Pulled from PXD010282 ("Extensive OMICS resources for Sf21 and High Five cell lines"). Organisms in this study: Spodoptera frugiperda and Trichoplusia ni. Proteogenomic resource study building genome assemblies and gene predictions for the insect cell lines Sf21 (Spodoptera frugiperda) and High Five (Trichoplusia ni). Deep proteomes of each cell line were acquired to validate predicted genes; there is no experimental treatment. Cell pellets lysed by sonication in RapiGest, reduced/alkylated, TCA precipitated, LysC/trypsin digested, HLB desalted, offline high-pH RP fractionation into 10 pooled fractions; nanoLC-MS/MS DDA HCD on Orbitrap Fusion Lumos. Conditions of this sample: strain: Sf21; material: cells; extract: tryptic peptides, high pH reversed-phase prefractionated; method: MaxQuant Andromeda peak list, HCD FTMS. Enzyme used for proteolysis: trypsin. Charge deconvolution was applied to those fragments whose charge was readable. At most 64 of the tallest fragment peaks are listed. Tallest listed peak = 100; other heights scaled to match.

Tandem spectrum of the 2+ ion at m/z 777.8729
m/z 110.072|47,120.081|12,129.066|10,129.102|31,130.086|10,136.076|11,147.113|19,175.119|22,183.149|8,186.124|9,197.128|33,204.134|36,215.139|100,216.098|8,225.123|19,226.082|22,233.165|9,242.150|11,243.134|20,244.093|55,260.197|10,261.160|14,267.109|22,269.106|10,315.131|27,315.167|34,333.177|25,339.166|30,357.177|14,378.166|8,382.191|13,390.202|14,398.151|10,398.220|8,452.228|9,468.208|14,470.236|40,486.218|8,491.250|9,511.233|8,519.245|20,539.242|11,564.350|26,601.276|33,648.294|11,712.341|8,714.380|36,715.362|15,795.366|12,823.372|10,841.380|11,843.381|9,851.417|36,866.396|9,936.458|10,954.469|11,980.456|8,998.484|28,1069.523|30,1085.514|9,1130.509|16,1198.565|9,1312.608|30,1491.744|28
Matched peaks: 110.072 immonium H | 120.081 immonium F | 129.102 y1-H2O | 130.086 y1-NH3 | 147.113 y1 | 186.124 y2-H2O | 204.134 y2 | 215.139 a2 | 216.098 internal-NE-CO | 225.123 b2-H2O | 226.082 internal-NE-H2O | 243.134 b2 | 244.093 internal-NE | 267.109 internal-HE | 269.106 internal-MH | 315.131 internal-NEA | 315.167 y3-H2O | 333.177 y3 | 339.166 b3-H2O | 357.177 b3 | 382.191 internal-HLM | 398.151 internal-MHE | 398.220 internal-FHL | 452.228 y4-H2O | 468.208 b4-H2O | 470.236 y4 | 486.218 b4 | 511.233 internal-LMHE | 539.242 b5-H2O | 601.276 y5 | 648.294 y11-NH3^2 | 823.372 b7-H2O | 841.380 b7 | 851.417 y7 | 936.458 b8-H2O | 954.469 b8 | 998.484 y8 | 1069.523 y9 | 1085.514 b9 | 1198.565 y10 | 1312.608 y11
Potential peptides:
1. EINEAFHLMHEGK	99%
PTMs: none
Elemental formula: C68H103N19O21S
Calculated monoisotopic mass: 1553.7297 Da
Mass error: +1.0 ppm
Intensity explained: 72%
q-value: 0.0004
Precursor neutral mass: 1553.731 Da